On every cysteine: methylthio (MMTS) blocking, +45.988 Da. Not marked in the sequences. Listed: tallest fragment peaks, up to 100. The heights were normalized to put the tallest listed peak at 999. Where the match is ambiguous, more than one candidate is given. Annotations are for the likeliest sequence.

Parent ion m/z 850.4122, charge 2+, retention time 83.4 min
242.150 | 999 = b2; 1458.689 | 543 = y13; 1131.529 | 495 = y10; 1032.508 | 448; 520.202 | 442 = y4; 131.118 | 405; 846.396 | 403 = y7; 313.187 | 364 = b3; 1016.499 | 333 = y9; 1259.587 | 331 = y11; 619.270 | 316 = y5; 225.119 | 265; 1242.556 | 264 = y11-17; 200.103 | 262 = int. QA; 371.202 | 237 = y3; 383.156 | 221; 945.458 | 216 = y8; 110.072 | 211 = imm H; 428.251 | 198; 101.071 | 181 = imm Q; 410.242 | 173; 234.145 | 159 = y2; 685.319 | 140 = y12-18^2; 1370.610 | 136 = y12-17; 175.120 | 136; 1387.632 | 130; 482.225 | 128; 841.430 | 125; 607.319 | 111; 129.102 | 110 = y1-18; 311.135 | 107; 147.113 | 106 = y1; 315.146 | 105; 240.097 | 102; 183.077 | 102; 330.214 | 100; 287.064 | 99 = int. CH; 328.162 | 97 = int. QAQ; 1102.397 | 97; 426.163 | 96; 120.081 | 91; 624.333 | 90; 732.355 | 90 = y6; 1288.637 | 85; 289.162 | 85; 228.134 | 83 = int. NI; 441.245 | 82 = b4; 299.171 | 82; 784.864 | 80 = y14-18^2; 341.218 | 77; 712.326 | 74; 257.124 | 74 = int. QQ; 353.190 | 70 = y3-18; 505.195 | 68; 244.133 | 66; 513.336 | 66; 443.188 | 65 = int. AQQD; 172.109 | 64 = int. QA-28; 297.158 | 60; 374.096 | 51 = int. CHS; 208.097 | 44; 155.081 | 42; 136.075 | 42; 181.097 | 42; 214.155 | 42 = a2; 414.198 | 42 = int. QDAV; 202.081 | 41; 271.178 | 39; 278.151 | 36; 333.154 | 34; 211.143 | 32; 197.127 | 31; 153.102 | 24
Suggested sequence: LQAQQDAVNIVCHSK
How sure: 99%
PTMs: only the fixed ones
Theoretical neutral mass: 1698.8182 Da
Mass error: -4.9 ppm
Share of listed intensity explained: 63%
Protein: 26S proteasome non-ATPase regulatory subunit 4 (RCJMB04_31h10, Q5ZI14)
Location: 26-40
Precursor neutral mass: 1698.810 Da
Residues whose order the peaks leave open: L1-Q2

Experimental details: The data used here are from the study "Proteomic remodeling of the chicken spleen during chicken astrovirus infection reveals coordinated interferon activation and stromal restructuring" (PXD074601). This one is from Gallus gallus. Sample conditions: strain: specific-pathogen-free White Leghorn; material: spleen; time: 4 days post-infection. The sample was digested using trypsin. Tandem mass spectra were obtained on Q Exactive.